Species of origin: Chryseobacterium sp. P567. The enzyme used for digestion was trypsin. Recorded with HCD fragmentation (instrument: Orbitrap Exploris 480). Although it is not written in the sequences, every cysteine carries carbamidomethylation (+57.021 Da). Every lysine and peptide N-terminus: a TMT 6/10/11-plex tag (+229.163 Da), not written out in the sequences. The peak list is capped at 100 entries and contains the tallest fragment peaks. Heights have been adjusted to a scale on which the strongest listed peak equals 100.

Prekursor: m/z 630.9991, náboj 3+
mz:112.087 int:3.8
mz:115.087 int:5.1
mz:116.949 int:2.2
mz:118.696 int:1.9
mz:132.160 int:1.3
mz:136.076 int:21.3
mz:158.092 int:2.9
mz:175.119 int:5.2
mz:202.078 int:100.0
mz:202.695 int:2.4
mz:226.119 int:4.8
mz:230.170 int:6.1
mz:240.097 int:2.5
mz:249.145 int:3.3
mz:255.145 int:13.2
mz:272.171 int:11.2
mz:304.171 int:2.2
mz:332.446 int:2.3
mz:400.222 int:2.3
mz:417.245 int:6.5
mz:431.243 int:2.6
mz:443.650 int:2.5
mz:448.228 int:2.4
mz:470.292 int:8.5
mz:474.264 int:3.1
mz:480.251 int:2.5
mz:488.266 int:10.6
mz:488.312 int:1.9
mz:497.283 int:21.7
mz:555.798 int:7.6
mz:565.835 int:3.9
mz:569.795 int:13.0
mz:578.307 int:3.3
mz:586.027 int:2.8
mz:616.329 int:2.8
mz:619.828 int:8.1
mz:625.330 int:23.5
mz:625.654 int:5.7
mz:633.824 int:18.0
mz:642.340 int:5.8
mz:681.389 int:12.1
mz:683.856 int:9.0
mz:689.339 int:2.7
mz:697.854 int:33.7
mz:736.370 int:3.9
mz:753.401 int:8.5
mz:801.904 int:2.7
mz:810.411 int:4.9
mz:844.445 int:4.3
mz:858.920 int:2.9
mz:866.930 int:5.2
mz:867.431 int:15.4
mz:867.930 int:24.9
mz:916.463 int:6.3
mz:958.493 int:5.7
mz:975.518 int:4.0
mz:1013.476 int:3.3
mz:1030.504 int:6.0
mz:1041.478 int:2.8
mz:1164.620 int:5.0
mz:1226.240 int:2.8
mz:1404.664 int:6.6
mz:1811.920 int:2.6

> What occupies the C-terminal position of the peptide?
Arginine, written R.

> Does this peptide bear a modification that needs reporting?
Modifications to report: none.

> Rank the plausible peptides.
TRPNYNYQQPQPR, 0.99

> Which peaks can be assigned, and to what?
mz,ion
112.087,immonium R-NH3
136.076,immonium Y
158.092,y1-NH3
175.119,y1
226.119,internal QP
230.170,intact tag
249.145,y4²⁺
255.145,y2-NH3
272.171,y2
431.243,b5²⁺
470.292,b2-NH3
480.251,y4-NH3
488.266,b6²⁺
497.283,y4
569.795,b7²⁺
633.824,b8²⁺
681.389,b4-NH3
689.339,b9-NH3²⁺
697.854,b9²⁺
736.370,y6-NH3
753.401,y6
810.411,b11²⁺
844.445,b5-NH3
916.463,y7
958.493,b6-NH3
975.518,b6
1013.476,y8-NH3
1030.504,y8
1404.664,y11